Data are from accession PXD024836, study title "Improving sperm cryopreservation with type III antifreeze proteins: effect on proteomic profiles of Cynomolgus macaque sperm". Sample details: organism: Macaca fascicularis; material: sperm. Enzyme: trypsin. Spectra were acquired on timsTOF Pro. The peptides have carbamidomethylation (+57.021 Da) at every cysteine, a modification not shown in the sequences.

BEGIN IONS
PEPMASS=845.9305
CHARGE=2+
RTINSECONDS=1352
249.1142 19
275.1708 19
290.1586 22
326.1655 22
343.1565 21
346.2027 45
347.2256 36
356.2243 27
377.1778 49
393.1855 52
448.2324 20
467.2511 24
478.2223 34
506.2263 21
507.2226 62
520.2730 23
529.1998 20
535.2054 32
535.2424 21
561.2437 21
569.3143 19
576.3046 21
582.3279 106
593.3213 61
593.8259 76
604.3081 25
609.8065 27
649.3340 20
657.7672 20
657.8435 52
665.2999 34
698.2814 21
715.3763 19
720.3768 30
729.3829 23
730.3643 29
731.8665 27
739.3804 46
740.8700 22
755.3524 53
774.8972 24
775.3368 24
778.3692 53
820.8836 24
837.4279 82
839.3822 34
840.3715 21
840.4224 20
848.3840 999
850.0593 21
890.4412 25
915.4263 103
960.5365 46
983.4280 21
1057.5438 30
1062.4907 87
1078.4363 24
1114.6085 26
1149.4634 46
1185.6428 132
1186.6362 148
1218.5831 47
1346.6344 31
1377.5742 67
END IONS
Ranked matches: {"NVYEPQLQHHVAQK": "99%"}
Modifications: none; Elemental formula: C75H115N23O22; Monoisotopic mass: 1689.8587 Da; Bonds covered: 7 of 13; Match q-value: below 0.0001; Measured neutral mass: 1689.846 Da
Ion assignments: y2 275.1708, y3 346.2027, y5 582.3279, y8 960.5365, y10 1185.6428, y10^2+ 593.3213, y11^2+ 657.8435, y12^2+ 739.3804, b3 377.1778, b4 506.2263, y11-17^2+ 649.3340, y12-18^2+ 730.3643, precursor-17^2+ 837.4279, y10^2+ 13C 593.8259, y10 13C 1186.6362